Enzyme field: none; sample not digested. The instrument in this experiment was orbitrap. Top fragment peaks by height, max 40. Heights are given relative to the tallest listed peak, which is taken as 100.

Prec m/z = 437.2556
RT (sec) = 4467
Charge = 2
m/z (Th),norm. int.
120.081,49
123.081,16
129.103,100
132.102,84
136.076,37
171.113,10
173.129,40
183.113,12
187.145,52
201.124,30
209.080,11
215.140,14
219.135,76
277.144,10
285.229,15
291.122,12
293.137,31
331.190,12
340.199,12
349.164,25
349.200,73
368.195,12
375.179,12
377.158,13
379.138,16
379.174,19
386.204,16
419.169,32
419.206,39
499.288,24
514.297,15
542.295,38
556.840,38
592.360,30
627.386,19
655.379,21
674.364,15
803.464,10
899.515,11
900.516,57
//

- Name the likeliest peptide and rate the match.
  KAADVGISL
P(correct): 0.98

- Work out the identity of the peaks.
  132.102 → y1
219.135 → y2
542.295 → b6
201.124 → y2-H2O
655.379 → b7
627.386 → a7
386.204 → b4
514.297 → a6
183.113 → b2-NH3
368.195 → b4-H2O

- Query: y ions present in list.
  y1 and y2.

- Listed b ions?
  b4, b6 and b7.